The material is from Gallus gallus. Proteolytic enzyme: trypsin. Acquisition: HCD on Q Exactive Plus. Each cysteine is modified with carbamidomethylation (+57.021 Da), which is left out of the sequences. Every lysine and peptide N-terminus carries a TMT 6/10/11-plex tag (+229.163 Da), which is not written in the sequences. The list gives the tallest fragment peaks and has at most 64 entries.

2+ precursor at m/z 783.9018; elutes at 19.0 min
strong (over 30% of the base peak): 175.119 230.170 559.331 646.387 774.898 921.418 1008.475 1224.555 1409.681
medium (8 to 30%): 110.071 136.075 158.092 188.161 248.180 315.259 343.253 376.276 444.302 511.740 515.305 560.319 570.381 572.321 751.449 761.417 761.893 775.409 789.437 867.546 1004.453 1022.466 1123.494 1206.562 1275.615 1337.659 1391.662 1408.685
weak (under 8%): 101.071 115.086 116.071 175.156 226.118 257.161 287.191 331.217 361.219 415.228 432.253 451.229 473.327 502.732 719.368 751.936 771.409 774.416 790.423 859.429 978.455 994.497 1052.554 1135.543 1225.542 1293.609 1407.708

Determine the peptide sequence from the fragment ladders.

In neutral form, the 2+ precursor at m/z 783.9018 has a mass of 1565.789 Da.

Reading from the C-terminal end, the y series starts at water plus a proton (19.018):
y1 175.119: +156.101 = R
y3 361.219: +186.100 = a gap that may be S + V (this step gives no order)
y4 432.253: +71.034 = A
y6 646.387: +214.134 = a gap that may be L/I + T (this step gives no order)
y7 761.417: +115.030 = D
y9 1008.475: +247.058 = a gap that may be C(+57.02) + S (this step gives no order)
y10 1123.494: +115.019 = D
y11 1224.555: +101.061 = T
Interval from the last y ion to the full peptide (MH+): 342.24 = L/I with the terminal +229.16

With a proton (1.007) as the starting point, the b ladder from the N-terminus reads:
b1 343.253: +342.246 = L/I with the terminal +229.16
b2 444.302: +101.049 = T
b3 559.331: +115.029 = D
b4 719.368: +160.037 = C(+57.02)
b6 921.418: +202.050 = a gap that may be D + S (this step gives no order)
b7 1022.466: +101.048 = T
b8 1135.543: +113.077 = L/I
b10 1293.609: +158.066 = a gap that may be A + S, or G + T (this step gives no order)
Going from the last b ion to the whole peptide (MH+ minus water): 255.18 = a gap that may be R + V (this step gives no order)

Given the precursor mass, the b ion at 719.368 and the y ion at 761.417 break bonds that are 87.02 apart: S
Given the precursor mass, the b ion at 1293.609 and the y ion at 361.219 break bonds that are 87.02 apart: S
Given the precursor mass, the b ion at 1293.609 and the y ion at 175.119 break bonds that are 99.08 apart: V

The spectrum is assigned to LTDCSDTIASVR, calculated mass 1565.792 Da. Note that the steps do not separate L from I.

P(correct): 0.99
Labelled peaks:
cleaved tag	230.170
y1	175.119
y6	646.387
y9	1008.475
b3	559.331
p-H2O^2	774.898
b6	921.418
y11	1224.555
b1	343.253
b7	1022.466
a1	315.259
y1-NH3	158.092
b10-H2O	1275.615
y7	761.417
b7-H2O	1004.453
b2	444.302
y10	1123.494
y11-H2O	1206.562
b10	1293.609
b4	719.368
y4	432.253
y3	361.219
y2-NH3	257.161
b8	1135.543
y4-NH3	415.228